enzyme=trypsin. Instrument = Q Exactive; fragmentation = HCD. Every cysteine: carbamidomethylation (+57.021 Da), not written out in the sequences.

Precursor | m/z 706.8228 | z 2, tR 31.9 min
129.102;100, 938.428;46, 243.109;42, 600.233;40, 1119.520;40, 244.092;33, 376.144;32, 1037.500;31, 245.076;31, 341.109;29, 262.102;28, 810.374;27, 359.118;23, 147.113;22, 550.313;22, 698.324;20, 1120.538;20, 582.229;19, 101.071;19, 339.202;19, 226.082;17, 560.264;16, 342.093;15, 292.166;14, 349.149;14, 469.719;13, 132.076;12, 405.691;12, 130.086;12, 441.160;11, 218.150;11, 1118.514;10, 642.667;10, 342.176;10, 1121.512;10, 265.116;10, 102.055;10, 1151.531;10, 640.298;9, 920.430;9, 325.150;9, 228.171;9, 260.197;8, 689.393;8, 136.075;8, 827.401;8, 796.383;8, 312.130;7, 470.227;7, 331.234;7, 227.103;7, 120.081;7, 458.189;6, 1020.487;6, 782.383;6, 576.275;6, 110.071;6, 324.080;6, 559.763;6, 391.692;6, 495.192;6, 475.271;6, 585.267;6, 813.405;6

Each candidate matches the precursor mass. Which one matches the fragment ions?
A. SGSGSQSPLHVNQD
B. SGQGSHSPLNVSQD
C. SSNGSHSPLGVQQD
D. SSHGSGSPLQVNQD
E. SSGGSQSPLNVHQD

Choice D (SSHGSGSPLQVNQD). Match counts for b and y ions: 8 for A, 4 for B, 4 for C, 14 for D and 6 for E.

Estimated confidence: very high
Identified fragments: 101.071 Q immonium | 110.071 H immonium | 243.109 int(NQ) | 244.092 y2-H2O | 245.076 y2-NH3 | 262.102 y2 | 312.130 b3 | 339.202 int(PLQ) | 342.176 int(QVN) | 349.149 b8++ | 359.118 y3-NH3 | 376.144 y3 | 405.691 b9++ | 458.189 y4-NH3 | 469.719 b10++ | 495.192 b6-H2O | 576.275 b12++ | 582.229 b7-H2O | 585.267 y5-H2O | 600.233 b7 | 640.298 b13++ | 796.383 y7-NH3 | 810.374 b9 | 813.405 y7 | 920.430 b10-H2O | 938.428 b10 | 1020.487 b11-NH3 | 1037.500 b11 | 1151.531 b12